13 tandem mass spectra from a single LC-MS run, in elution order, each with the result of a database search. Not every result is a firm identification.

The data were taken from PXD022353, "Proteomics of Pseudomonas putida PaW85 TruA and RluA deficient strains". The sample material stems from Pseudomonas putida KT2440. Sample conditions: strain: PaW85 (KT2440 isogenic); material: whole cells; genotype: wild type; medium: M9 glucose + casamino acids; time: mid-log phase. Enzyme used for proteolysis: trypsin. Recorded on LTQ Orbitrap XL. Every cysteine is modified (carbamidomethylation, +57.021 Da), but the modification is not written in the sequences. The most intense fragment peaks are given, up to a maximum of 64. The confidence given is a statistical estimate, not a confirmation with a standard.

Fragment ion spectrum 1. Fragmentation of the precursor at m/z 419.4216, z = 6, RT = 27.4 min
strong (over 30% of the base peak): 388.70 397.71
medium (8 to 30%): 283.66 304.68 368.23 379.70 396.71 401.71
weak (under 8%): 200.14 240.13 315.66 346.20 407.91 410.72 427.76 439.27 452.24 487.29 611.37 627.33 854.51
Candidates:
  AAAAAKPAAKPAAKAPAAKPAAKPAATK as its M+1 isotope, probability 0.60
What each peak is: 407.91 -> y_13^3; 427.76 -> y_9^2; 487.29 -> y_5; 611.37 -> y_13^2; 854.51 -> y_9

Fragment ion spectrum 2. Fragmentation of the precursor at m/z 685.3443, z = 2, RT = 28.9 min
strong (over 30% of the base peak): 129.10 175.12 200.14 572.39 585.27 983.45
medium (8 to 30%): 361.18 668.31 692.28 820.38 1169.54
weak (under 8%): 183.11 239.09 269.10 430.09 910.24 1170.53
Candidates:
  AKSVYKTDDADR as its M+1 isotope, probability 0.99
Modified residues: none
Backbone bonds with an ion: 6 of 11
Species: Pseudomonas putida
What each peak is: 175.12 -> y_1; 183.11 -> b_2-NH3; 200.14 -> b_2; 361.18 -> y_3; 585.27 -> y_10^2; 692.28 -> y_6; 820.38 -> y_7; 983.45 -> y_8; 1169.54 -> y_10

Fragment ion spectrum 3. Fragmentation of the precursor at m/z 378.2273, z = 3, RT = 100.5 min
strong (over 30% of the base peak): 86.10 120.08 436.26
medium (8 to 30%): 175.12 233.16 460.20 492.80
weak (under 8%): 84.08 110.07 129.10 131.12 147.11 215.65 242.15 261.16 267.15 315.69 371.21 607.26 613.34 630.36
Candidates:
  FLLQAEVRR as its M+1 isotope, probability 0.99
Modified residues: none
Backbone bonds with an ion: 5 of 8
Species: Pseudomonas putida
What each peak is: 86.10 -> immonium L/I; 120.08 -> immonium F; 175.12 -> y_1; 215.65 -> y_3^2; 233.16 -> a_2; 242.15 -> internal LQ; 261.16 -> b_2; 315.69 -> y_5^2; 371.21 -> y_6-NH3^2; 436.26 -> y_7^2; 492.80 -> y_8^2; 613.34 -> y_5-NH3

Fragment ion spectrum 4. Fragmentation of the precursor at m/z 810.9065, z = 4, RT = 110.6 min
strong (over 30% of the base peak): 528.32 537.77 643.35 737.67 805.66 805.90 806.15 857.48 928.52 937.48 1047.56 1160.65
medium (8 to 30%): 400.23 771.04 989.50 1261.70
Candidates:
  RAGQPAAEGVHWSSKGEGEFEVATIDKPQR as its M+3 isotope, probability 0.85
Modified residues: none
Backbone bonds with an ion: 9 of 29
Species: Pseudomonas putida
What each peak is: 400.23 -> y_3; 528.32 -> y_4; 537.77 -> b_11^2; 643.35 -> y_5; 737.67 -> b_21^3; 805.66 -> prec-H2O^4; 805.90 -> prec-NH3^4; 806.15 -> prec-NH3^4 isotope; 857.48 -> y_7; 928.52 -> y_8; 937.48 -> b_10; 989.50 -> y_18^2

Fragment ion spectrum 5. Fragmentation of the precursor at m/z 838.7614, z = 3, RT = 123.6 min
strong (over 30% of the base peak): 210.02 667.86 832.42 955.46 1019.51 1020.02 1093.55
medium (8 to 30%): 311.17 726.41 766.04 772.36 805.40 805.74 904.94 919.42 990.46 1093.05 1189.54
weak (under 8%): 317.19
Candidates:
  VTQFKTEETDGYRAVQVTVGER as its M+1 isotope, probability 0.60
What each peak is: 311.17 -> b_3-H2O; 667.86 -> y_12^2; 805.40 -> y_21^3; 805.74 -> y_21^3 isotope; 832.42 -> prec-H2O^3; 904.94 -> y_16^2; 955.46 -> y_17^2; 1019.51 -> y_18^2; 1093.05 -> y_19^2; 1093.55 -> y_19^2 isotope

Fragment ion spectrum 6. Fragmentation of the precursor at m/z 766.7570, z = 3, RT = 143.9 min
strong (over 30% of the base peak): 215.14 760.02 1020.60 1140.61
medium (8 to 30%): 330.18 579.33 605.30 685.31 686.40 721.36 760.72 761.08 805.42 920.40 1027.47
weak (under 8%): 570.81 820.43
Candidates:
  GRAIIPANINHPEVEPMIIGR as its M+1 isotope, probability 0.60
What each peak is: 570.81 -> y_10^2; 579.33 -> b_11^2; 686.40 -> y_6; 1020.60 -> b_10; 1140.61 -> y_10

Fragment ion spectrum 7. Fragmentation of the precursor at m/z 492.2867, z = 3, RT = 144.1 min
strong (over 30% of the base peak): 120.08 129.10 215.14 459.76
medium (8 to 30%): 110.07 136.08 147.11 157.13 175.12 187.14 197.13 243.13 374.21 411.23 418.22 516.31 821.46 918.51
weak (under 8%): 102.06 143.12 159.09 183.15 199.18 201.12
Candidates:
  ELVTIPPLHVAER as its M+1 isotope, probability 0.90
Modified residues: none
Backbone bonds with an ion: 4 of 12
Species: Pseudomonas putida
What each peak is: 102.06 -> a_1; 110.07 -> immonium H; 175.12 -> y_1; 201.12 -> internal VT; 215.14 -> a_2; 243.13 -> b_2; 411.23 -> y_7^2; 459.76 -> y_8^2; 821.46 -> y_7; 918.51 -> y_8

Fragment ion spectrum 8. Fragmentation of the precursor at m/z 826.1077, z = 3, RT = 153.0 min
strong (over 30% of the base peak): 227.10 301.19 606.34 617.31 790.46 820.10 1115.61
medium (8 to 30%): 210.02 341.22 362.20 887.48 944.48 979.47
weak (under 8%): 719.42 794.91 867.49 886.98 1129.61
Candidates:
  HTRLPVYHNDINQVEAILNTK as its M+1 isotope, probability 0.90
Modified residues: none
Backbone bonds with an ion: 6 of 20
Species: Pseudomonas putida
What each peak is: 341.22 -> internal ILN; 362.20 -> y_3; 617.31 -> b_10^2; 794.91 -> b_13^2; 820.10 -> prec-NH3^3; 867.49 -> b_7; 944.48 -> b_16^2; 1129.61 -> y_10

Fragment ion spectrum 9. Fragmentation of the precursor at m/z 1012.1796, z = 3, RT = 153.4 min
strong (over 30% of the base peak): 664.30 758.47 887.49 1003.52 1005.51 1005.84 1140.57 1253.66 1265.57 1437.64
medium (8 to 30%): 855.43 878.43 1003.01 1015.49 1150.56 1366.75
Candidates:
  RGLVEQGDWVILTKGDSYHTIGGTNGMK as its M+2 isotope, probability 0.90
Modified residues: none
Backbone bonds with an ion: 9 of 27
Species: Pseudomonas putida
What each peak is: 664.30 -> y_7; 855.43 -> b_8; 878.43 -> y_9; 1005.51 -> prec-H2O^3; 1005.84 -> prec-NH3^3; 1015.49 -> y_10; 1140.57 -> b_10; 1253.66 -> b_11; 1265.57 -> y_12; 1366.75 -> b_12; 1437.64 -> y_14

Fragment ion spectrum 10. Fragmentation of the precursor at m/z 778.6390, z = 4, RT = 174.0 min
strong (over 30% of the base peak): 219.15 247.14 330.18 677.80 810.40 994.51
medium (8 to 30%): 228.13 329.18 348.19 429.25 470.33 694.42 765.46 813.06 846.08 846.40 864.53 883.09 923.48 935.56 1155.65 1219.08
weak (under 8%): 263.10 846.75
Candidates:
  FVTVQVN[+0.9840]GGGNHQECLDVGYAVAHSPLIK as its M+1 isotope, probability 0.75
  FVTVQVNGGGN[+0.9840]HQECLDVGYAVAHSPLIK as its M+1 isotope, probability 0.10
Species: Pseudomonas putida
What each peak is, assuming the first: 219.15 -> a_2; 228.13 -> internal VQ; 247.14 -> b_2; 329.18 -> internal TVQ; 330.18 -> b_3-H2O; 348.19 -> b_3; 429.25 -> b_4-H2O; 470.33 -> y_4; 694.42 -> y_6; 765.46 -> y_7; 813.06 -> y_23^3; 846.08 -> y_24^3; 864.53 -> y_8; 935.56 -> y_9; 1155.65 -> y_11; 1219.08 -> y_23^2

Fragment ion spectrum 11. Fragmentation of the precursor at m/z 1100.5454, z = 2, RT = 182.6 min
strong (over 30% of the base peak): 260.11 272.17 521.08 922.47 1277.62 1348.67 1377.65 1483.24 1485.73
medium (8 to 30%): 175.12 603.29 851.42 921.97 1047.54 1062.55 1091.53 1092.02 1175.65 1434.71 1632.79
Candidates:
  AGNNPLFHAMVEAGVQAGYPR as its M+1 isotope, probability 0.90
Modified residues: none
Backbone bonds with an ion: 8 of 20
Species: Pseudomonas putida
What each peak is: 175.12 -> y_1; 272.17 -> y_2; 851.42 -> b_8; 921.97 -> y_17^2; 922.47 -> b_9; 1047.54 -> y_10; 1091.53 -> prec-NH3^2; 1092.02 -> prec-NH3^2 isotope; 1277.62 -> y_12; 1348.67 -> y_13; 1485.73 -> y_14; 1632.79 -> y_15

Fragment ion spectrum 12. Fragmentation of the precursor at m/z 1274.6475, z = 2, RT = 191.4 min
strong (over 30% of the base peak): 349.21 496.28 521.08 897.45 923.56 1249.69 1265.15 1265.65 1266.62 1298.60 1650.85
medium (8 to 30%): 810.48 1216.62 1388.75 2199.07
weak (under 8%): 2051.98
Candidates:
  DILAGALRLPNDQTGDCQLFTTK as its M+1 isotope, probability 0.90
Modified residues: only the fixed ones
Backbone bonds with an ion: 7 of 22
Species: Pseudomonas putida
What each peak is: 349.21 -> y_3; 496.28 -> y_4; 810.48 -> b_8; 897.45 -> y_7; 923.56 -> b_9; 1216.62 -> y_22^2; 1249.69 -> b_12; 1265.15 -> prec-H2O^2; 1265.65 -> prec-NH3^2; 1298.60 -> y_11; 1650.85 -> b_16; 2199.07 -> b_20

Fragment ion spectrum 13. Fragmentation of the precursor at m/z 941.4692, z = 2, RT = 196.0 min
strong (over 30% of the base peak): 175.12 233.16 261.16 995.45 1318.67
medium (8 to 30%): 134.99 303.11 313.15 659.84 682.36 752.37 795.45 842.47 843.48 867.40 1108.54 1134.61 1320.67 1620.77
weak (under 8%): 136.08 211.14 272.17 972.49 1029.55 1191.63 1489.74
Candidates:
  FIMGNPLIQDTFNTNR as its M+1 isotope, probability 0.70
  FIMGNPLLQDTFNTNR as its M+1 isotope, probability 0.30
What each peak is, assuming the first: 175.12 -> y_1; 211.14 -> internal PL; 233.16 -> a_2; 261.16 -> b_2; 303.11 -> internal MGN; 659.84 -> y_11^2; 752.37 -> y_6; 867.40 -> y_7; 995.45 -> y_8; 1108.54 -> y_9; 1318.67 -> y_11; 1489.74 -> y_13; 1620.77 -> y_14